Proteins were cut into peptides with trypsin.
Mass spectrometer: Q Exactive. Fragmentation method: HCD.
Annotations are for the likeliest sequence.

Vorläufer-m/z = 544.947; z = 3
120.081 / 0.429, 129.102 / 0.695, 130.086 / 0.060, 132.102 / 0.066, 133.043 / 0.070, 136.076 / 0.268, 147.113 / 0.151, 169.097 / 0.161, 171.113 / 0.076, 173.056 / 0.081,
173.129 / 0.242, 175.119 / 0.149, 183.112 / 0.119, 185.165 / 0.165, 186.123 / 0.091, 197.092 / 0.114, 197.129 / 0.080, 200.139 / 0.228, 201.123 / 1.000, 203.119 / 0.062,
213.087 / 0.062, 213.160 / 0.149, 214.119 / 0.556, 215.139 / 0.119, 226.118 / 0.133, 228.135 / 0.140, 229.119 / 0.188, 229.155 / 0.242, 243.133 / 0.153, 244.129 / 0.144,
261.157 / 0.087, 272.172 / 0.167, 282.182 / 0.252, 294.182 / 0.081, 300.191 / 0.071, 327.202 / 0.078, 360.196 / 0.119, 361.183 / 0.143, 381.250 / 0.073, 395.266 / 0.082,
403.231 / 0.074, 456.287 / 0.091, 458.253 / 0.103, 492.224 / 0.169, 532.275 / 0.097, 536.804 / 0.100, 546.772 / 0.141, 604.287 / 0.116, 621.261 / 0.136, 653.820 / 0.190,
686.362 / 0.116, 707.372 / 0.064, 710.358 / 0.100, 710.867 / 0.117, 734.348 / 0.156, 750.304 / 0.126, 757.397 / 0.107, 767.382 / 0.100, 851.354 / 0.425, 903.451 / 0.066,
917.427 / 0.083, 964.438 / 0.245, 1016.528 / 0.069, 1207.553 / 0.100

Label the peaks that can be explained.
175.119 is y(1); 361.183 is y(3); 492.224 is y(4); 621.261 is y(5); 750.304 is y(6); 851.354 is y(7); 964.438 is y(8); 546.772 is y(9)++; 1207.553 is y(10); 604.287 is y(10)++; 653.820 is y(11)++; 710.358 is y(12)++; 767.382 is y(13)++; 214.119 is b(2); 327.202 is b(3); 197.092 is b(2)-NH3; 186.123 is a(2)

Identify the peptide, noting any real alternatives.
VNIVDKITEEMGER [0.99]

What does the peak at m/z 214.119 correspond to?
The peak at m/z 214.119 is the ion b(2), which here means the first 2 residues (VN), charge 1+.